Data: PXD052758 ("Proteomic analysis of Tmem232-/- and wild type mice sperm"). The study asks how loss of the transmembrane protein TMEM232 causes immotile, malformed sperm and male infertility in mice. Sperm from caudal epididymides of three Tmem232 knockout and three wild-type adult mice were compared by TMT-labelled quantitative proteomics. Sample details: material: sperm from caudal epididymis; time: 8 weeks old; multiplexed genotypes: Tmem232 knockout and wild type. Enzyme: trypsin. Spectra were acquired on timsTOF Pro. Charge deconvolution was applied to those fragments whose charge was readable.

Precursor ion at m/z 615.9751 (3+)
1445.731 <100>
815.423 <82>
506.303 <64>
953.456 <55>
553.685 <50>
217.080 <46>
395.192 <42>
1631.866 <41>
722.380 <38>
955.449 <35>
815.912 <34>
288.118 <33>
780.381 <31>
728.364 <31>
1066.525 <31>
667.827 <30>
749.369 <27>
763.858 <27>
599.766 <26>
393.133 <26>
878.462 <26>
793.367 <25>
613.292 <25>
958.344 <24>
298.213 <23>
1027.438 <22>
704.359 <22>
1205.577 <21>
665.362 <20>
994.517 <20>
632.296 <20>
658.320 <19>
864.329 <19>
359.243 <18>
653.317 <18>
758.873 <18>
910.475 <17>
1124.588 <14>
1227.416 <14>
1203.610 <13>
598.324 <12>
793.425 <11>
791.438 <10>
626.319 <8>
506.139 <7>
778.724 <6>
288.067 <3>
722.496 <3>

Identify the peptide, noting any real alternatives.
- SEAIIEHLC[Carbamidomethyl]ASEFALR, probability 0.99

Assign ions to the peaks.
- 359.243: y3
- 506.303: y4
- 722.380: y6
- 793.425: y7
- 953.456: y8
- 1066.525: y9
- 1203.610: y10
- 1445.731: y12
- 815.423: y14++
- 217.080: b2
- 288.118: b3
- 780.381: b7
- 704.359: y6-H2O
- 658.320: y11-NH3++
- 298.213: internal AII

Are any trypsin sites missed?
Count: 0.

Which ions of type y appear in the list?
y3, y4, y6, y7, y8, y9, y10, y12 and y14.

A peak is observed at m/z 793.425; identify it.
m/z 793.425 is due to y7, that is, the last 7 residues (ASEFALR), charge 1+.